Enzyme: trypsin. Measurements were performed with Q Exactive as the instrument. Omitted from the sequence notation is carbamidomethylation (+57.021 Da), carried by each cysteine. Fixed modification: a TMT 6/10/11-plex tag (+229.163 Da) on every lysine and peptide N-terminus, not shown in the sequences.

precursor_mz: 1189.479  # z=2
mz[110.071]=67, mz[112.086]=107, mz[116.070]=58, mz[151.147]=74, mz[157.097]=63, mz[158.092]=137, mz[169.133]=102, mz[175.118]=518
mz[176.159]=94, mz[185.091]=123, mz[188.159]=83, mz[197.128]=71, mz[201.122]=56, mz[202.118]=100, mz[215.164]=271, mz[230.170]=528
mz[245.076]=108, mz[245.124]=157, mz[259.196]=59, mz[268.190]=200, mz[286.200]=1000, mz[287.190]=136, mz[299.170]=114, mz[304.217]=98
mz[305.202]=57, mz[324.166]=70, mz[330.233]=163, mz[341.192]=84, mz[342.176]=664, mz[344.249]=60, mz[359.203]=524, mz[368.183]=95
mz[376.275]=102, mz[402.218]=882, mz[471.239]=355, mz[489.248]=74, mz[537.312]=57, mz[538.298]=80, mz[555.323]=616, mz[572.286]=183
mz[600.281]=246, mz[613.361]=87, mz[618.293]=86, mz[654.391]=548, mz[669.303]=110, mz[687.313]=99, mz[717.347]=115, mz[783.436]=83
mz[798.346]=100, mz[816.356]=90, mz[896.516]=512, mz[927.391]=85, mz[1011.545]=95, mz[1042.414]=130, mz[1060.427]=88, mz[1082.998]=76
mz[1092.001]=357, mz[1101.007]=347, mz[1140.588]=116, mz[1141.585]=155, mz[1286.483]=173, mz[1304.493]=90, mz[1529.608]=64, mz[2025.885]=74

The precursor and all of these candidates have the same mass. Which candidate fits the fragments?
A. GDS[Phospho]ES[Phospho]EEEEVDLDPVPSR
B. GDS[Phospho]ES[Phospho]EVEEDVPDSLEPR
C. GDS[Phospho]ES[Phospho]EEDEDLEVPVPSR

C, that is, GDS[Phospho]ES[Phospho]EEDEDLEVPVPSR. Totals of matched b and y ions: 6 for A, 3 for B and 10 for C.

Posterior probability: 0.99
Peaks accounted for:
112.086	imm(R-NH3)
157.097	internal PS-CO
158.092	y1-NH3+
169.133	internal VP-CO
175.118	y1+
185.091	internal PS
197.128	internal VP
230.170	cleaved tag
245.076	internal ED
245.124	y2-NH3+
259.196	a1+
287.190	b1+
341.192	y3-H2O+
342.176	y3-NH3+
359.203	y3+
402.218	b2+
471.239	b3-H3PO4+
537.312	y5-H2O+
538.298	y5-NH3+
555.323	y5+
600.281	b4-H3PO4+
654.391	y6+
783.436	y7+
896.516	y8+
1011.545	y9+
1140.588	y10+
1141.585	y10+ iso1